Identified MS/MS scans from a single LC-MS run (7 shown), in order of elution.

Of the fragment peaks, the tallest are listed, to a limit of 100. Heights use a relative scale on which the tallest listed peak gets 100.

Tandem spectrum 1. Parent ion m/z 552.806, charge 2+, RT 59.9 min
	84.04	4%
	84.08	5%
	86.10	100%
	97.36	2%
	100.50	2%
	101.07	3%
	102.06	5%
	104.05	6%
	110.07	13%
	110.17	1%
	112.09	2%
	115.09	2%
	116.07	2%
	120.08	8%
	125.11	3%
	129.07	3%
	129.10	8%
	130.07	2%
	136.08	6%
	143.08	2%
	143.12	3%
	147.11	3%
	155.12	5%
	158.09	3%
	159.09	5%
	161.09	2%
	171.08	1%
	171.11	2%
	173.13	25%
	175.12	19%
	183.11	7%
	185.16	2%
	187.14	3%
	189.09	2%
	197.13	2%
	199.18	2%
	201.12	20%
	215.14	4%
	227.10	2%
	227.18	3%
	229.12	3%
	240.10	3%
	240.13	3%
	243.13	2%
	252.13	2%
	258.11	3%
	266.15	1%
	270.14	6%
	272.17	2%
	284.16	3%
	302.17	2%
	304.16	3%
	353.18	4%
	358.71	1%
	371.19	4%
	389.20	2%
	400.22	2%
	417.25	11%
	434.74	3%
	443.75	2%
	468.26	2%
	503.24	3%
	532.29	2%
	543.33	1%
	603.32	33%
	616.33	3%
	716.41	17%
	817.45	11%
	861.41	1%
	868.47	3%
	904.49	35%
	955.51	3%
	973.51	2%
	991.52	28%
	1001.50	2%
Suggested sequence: LSSTLWLER (confident, 99%)
PTMs: none
Formula: C50H81N13O15
Bond coverage: 8 of 8
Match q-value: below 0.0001
Taxon: Paracoccus denitrificans
Labelled peaks: y1 at 175.12, y2 at 304.16, y3 at 417.25, y4 at 603.32, y4^2 at 302.17, y5 at 716.41, y5^2 at 358.71, y6 at 817.45, y7 at 904.49, y8 at 991.52, b2 at 201.12, b4 at 389.20, y1-NH3 at 158.09, y3-NH3 at 400.22, y7-H2O^2 at 443.75, y8-H2O at 973.51, b2-H2O at 183.11, b3-H2O at 270.14, b4-H2O at 371.19, a2 at 173.13, int. ST-CO at 161.09, int. ST-H2O at 171.08, int. TL-CO at 187.14, int. ST at 189.09, int. TL-H2O at 197.13, int. TL at 215.14, int. LE at 243.13, Imm-E-H2O at 84.04, Imm-L/I at 86.10, Imm-E at 102.06, Imm-R-NH3 at 112.09, Imm-W at 159.09

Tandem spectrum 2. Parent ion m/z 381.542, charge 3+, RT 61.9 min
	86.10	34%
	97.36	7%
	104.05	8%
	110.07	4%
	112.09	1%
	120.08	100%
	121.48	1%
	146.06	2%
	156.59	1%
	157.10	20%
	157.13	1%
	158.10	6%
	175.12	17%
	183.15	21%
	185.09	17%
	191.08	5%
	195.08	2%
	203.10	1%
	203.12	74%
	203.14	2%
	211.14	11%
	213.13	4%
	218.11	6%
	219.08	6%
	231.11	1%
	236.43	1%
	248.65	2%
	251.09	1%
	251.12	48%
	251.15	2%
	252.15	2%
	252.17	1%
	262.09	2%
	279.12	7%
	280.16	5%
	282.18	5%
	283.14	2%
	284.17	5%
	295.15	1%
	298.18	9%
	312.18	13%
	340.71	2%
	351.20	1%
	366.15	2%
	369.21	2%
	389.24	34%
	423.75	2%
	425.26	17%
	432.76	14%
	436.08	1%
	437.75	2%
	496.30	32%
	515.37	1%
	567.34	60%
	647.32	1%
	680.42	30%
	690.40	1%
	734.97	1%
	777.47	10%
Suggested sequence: FMSPLAALHR (confident, 99%)
PTMs: none
Formula: C52H83N15O12S
Bond coverage: 8 of 9
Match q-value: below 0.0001
Taxon: Paracoccus denitrificans
Labelled peaks: y1 at 175.12, y2 at 312.18, y2^2 at 156.59, y3 at 425.26, y3^2 at 213.13, y4 at 496.30, y4^2 at 248.65, y5 at 567.34, y5^2 at 284.17, y6 at 680.42, y6^2 at 340.71, y7 at 777.47, y7^2 at 389.24, y8^2 at 432.76, b2 at 279.12, b3 at 366.15, b6 at 647.32, y2-NH3 at 295.15, y8-H2O^2 at 423.75, a2 at 251.12, int. SP-CO at 157.10, int. PL-CO at 183.15, int. SP at 185.09, int. MS-CO at 191.08, int. PL at 211.14, int. MS at 219.08, int. SPL-H2O at 280.16, int. PLA at 282.18, int. SPL at 298.18, int. SPLA at 369.21, Imm-L/I at 86.10, Imm-M at 104.05, Imm-H at 110.07, Imm-R-NH3 at 112.09, Imm-F at 120.08

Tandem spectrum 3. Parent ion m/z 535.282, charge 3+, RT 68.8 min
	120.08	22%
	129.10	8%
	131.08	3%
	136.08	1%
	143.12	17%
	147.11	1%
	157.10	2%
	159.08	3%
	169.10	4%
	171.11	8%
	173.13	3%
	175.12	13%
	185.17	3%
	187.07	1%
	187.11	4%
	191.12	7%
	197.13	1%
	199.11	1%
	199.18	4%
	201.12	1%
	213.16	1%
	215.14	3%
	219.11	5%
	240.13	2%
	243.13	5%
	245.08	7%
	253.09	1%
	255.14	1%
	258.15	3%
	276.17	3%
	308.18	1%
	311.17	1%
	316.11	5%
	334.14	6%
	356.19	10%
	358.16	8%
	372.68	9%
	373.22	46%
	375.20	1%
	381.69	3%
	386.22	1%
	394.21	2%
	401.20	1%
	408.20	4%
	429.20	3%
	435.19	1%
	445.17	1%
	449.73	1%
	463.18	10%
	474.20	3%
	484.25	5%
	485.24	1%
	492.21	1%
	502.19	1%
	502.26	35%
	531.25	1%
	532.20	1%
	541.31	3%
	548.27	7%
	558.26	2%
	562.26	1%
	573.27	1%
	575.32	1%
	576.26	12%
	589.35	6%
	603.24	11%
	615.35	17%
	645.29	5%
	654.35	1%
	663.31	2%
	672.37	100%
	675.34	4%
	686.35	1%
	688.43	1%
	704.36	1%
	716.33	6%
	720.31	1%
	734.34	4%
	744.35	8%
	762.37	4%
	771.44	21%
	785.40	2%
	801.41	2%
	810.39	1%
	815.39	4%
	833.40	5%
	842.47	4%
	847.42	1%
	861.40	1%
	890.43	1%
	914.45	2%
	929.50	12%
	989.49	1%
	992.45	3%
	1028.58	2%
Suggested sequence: FADEIVSAVGIEPTR (confident, 99%)
PTMs: none
Formula: C71H114N18O24
Bond coverage: 13 of 14
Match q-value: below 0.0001
Taxon: Paracoccus denitrificans
Labelled peaks: y1 at 175.12, y2 at 276.17, y3 at 373.22, y3^2 at 187.11, y4 at 502.26, y5 at 615.35, y5^2 at 308.18, y6 at 672.37, y7 at 771.44, y7^2 at 386.22, y8 at 842.47, y9 at 929.50, y10 at 1028.58, b2 at 219.11, b3 at 334.14, b4 at 463.18, b5 at 576.26, b6 at 675.34, b7 at 762.37, b8 at 833.40, b10 at 989.49, y3-NH3 at 356.19, y4-H2O at 484.25, y4-NH3 at 485.24, y6-H2O at 654.35, b4-H2O at 445.17, b5-H2O at 558.26, b7-H2O at 744.35, b8-H2O at 815.39, b9-H2O at 914.45, a2 at 191.12, a4 at 435.19, a5 at 548.27, int. VG-CO at 129.10, int. SA-CO at 131.08, int. AV-CO at 143.12, int. VG at 157.10, int. SA at 159.08, int. AV at 171.11, int. IV-CO at 185.17, int. AD at 187.07, int. PT at 199.11, int. IV at 213.16, int. EI-CO at 215.14, int. VSA-H2O at 240.13, int. EI at 243.13, int. DE at 245.08, int. VSA at 258.15, int. ADE at 316.11, int. DEI at 358.16, int. ADEI at 429.20, Imm-F at 120.08

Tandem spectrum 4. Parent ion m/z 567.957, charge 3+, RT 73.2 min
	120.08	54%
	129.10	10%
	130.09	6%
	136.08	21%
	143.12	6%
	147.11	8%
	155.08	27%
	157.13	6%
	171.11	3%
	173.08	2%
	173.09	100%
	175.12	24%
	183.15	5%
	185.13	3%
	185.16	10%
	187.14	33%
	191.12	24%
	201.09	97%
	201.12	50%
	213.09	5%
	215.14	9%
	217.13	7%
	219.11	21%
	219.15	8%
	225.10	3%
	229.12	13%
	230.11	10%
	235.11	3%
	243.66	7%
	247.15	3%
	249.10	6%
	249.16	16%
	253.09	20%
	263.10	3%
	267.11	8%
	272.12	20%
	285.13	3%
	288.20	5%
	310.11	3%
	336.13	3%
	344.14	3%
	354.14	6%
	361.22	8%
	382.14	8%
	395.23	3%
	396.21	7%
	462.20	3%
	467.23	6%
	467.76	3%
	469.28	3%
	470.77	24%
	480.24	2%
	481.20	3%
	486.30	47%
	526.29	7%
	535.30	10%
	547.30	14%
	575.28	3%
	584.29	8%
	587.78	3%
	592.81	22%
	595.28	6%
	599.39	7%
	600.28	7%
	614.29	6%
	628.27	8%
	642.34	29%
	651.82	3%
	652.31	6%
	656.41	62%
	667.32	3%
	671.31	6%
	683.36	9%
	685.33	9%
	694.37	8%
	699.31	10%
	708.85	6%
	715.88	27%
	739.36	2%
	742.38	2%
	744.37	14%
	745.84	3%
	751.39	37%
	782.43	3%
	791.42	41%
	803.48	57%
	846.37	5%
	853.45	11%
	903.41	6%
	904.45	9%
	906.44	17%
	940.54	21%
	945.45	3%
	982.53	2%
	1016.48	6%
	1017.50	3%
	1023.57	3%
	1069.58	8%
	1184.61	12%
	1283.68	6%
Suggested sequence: AEAFVDEHFGLPTIR (confident, 99%)
PTMs: none
Formula: C78H116N20O23
Bond coverage: 12 of 14
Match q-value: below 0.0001
Taxon: Paracoccus denitrificans
Labelled peaks: y1 at 175.12, y2 at 288.20, y4 at 486.30, y4^2 at 243.66, y5 at 599.39, y6 at 656.41, y7 at 803.48, y8 at 940.54, y8^2 at 470.77, y9 at 1069.58, y9^2 at 535.30, y10 at 1184.61, y10^2 at 592.81, y11 at 1283.68, y11^2 at 642.34, y12^2 at 715.88, y13^2 at 751.39, b2 at 201.09, b3 at 272.12, y4-NH3 at 469.28, y9-H2O^2 at 526.29, y10-NH3^2 at 584.29, y13-H2O^2 at 742.38, a2 at 173.09, int. GL-CO at 143.12, int. GL at 171.11, int. TI-CO at 187.14, int. AF-CO at 191.12, int. TI at 215.14, int. AF at 219.11, int. FV-CO at 219.15, int. FV at 247.15, int. EH-H2O at 249.10, int. EH at 267.11, int. HF at 285.13, int. VDE at 344.14, int. DEH at 382.14, int. VDEH at 481.20, Imm-F at 120.08

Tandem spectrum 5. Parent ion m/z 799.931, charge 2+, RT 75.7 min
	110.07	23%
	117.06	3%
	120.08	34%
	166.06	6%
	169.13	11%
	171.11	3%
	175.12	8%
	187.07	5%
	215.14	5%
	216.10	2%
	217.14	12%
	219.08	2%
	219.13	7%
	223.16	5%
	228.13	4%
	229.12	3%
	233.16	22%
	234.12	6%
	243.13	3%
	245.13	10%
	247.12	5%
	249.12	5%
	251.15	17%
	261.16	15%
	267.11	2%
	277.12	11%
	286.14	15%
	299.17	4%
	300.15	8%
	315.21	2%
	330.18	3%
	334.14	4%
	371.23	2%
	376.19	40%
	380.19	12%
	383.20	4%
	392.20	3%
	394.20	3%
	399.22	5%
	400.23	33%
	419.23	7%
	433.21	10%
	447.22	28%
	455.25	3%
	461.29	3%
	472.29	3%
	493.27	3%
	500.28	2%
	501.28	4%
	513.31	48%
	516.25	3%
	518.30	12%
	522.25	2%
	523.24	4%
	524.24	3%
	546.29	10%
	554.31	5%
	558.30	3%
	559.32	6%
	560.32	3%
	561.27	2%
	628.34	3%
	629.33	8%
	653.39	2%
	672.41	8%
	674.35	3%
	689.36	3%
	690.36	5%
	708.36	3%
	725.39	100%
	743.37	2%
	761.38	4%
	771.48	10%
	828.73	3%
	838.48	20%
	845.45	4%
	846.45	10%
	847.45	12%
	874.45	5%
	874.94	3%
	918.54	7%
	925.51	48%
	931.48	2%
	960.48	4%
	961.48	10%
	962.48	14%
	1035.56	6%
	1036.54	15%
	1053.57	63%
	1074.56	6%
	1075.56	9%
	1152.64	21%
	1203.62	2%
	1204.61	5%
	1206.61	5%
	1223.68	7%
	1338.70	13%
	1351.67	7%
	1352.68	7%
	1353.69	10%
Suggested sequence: FLDAVQSLPDLPAGR (confident, 99%)
PTMs: none
Formula: C72H115N19O22
Bond coverage: 11 of 14
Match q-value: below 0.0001
Taxon: Paracoccus denitrificans
Labelled peaks: y1 at 175.12, y4 at 400.23, y5 at 513.31, y6 at 628.34, y7 at 725.39, y8 at 838.48, y9 at 925.51, y10 at 1053.57, y11 at 1152.64, y12 at 1223.68, y13 at 1338.70, b2 at 261.16, b3 at 376.19, b4 at 447.22, b5 at 546.29, b6 at 674.35, b7 at 761.38, y4-NH3 at 383.20, y7-NH3 at 708.36, y10-H2O at 1035.56, y10-NH3 at 1036.54, b7-H2O at 743.37, a2 at 233.16, a4 at 419.23, a5 at 518.30, int. AV at 171.11, int. DA at 187.07, int. QS at 216.10, int. VQ at 228.13, int. LD at 229.12, int. DAV at 286.14, int. AVQ at 299.17, int. LDA at 300.15, int. LDAV at 399.22, Imm-F at 120.08

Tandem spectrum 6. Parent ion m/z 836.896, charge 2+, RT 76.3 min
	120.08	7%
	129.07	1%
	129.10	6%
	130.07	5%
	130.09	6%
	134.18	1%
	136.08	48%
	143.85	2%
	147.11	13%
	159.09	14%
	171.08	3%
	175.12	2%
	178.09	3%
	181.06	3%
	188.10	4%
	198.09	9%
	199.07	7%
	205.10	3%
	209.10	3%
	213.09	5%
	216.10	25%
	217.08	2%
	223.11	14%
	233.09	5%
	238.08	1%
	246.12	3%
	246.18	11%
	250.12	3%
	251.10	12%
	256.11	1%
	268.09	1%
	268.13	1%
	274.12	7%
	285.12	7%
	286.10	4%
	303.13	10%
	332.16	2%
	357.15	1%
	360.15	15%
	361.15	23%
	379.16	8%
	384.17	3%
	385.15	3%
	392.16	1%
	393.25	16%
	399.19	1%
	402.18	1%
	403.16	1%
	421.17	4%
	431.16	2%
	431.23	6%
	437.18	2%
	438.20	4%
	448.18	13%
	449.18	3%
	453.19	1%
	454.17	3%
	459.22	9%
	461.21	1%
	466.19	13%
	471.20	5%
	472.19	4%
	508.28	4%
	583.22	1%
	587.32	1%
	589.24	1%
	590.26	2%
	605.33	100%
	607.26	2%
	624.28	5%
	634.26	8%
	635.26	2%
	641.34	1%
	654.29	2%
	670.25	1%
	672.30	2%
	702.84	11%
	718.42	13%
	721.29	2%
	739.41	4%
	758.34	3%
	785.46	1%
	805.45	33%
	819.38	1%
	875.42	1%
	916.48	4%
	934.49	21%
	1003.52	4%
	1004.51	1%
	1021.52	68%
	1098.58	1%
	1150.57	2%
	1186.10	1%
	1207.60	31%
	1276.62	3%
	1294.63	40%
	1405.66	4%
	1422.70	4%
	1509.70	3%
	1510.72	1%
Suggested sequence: YSQSWSESLPDFVK (confident, 99%)
PTMs: none
Formula: C77H109N17O25
Bond coverage: 12 of 13
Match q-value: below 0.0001
Taxon: Paracoccus denitrificans
Labelled peaks: y1 at 147.11, y2 at 246.18, y3 at 393.25, y4 at 508.28, y5 at 605.33, y6 at 718.42, y7 at 805.45, y8 at 934.49, y9 at 1021.52, y10 at 1207.60, y11 at 1294.63, y12 at 1422.70, b2 at 251.10, b3 at 379.16, b4 at 466.19, y1-H2O at 129.10, y1-NH3 at 130.09, y5-H2O at 587.32, y8-H2O at 916.48, y11-H2O at 1276.62, y12-NH3 at 1405.66, y12-H2O^2 at 702.84, b2-H2O at 233.09, b3-H2O at 361.15, b4-H2O at 448.18, b5-H2O at 634.26, a2 at 223.11, a4 at 438.20, int. SQ-CO at 188.10, int. SQ-H2O at 198.09, int. SE-H2O at 199.07, int. PD at 213.09, int. SQ at 216.10, int. SE at 217.08, int. SW-CO at 246.12, int. SW-H2O at 256.11, int. SW at 274.12, int. SQS-H2O at 285.12, int. SQS at 303.13, int. PDF at 360.15, int. QSW-H2O at 384.17, int. WSE-H2O at 385.15, int. QSW at 402.18, int. WSE at 403.16, int. PDFV at 459.22, Imm-F at 120.08, Imm-Y at 136.08, Imm-W at 159.09

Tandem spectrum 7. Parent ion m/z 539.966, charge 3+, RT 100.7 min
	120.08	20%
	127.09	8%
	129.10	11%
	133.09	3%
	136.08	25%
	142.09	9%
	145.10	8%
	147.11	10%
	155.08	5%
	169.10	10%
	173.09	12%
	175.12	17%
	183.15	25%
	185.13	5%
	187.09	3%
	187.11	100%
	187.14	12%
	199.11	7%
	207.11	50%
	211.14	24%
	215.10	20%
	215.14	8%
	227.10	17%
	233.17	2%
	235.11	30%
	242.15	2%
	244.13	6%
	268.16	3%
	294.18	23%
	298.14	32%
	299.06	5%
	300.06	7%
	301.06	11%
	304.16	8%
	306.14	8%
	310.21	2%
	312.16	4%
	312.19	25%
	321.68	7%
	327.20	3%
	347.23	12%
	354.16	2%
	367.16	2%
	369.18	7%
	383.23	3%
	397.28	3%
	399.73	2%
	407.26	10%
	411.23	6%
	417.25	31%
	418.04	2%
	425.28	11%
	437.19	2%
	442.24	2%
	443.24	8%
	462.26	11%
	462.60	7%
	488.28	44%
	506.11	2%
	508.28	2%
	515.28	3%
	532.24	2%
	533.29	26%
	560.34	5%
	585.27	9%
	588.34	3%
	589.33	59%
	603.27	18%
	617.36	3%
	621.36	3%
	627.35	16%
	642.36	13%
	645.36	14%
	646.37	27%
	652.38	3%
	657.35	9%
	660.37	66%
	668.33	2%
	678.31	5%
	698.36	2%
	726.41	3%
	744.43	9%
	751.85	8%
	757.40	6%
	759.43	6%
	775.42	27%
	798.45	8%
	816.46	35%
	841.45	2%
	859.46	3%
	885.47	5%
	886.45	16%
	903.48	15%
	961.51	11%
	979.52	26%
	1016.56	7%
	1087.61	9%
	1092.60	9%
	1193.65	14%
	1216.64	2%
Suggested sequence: DVPLTIYGVATALER (confident, 99%)
PTMs: none
Formula: C73H120N18O23
Bond coverage: 13 of 14
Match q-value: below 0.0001
Taxon: Paracoccus denitrificans
Labelled peaks: y1 at 175.12, y2 at 304.16, y3 at 417.25, y4 at 488.28, y5 at 589.33, y6 at 660.37, y7 at 759.43, y8 at 816.46, y9 at 979.52, y10 at 1092.60, y11 at 1193.65, b2 at 215.10, b3 at 312.16, b8 at 859.46, y6-H2O at 642.36, y6-H2O^2 at 321.68, y8-H2O at 798.45, y8-H2O^2 at 399.73, y9-H2O at 961.51, y12-NH3^2 at 645.36, b5-H2O at 508.28, b6-H2O at 621.36, b8-H2O at 841.45, a2 at 187.11, int. AT-CO at 145.10, int. AT-H2O at 155.08, int. AT at 173.09, int. PL-CO at 183.15, int. AL at 185.13, int. LT-CO at 187.14, int. PL at 211.14, int. LT at 215.14, int. ATA at 244.13, int. PLT-H2O at 294.18, int. VPL at 310.21, int. PLT at 312.19, int. PLTI at 425.28, int. PLTIY at 588.34, Imm-Y at 136.08
Further peaks fit a co-eluting peptide: SFAPEALQELADSLK (3+, m/z 540.28): y1 at 147.11, b2 at 235.11, b3 at 306.14, y3 at 347.23, y4 at 462.26, b5 at 532.24, y5 at 533.29, b6 at 603.27, y6 at 646.37, y7 at 775.42, y8 at 903.48, y9 at 1016.56, y10 at 1087.61, y11 at 1216.64

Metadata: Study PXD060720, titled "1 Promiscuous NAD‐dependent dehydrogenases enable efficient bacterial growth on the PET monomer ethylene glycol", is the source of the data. The sample material stems from Paracoccus denitrificans SD1. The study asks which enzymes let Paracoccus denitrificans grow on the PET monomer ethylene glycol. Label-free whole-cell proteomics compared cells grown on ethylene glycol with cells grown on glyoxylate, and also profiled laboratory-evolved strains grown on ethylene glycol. Recorded for this sample: material: cells. Proteins were subjected to digestion with trypsin. Mass spectrometer Orbitrap Exploris 480, fragmentation HCD.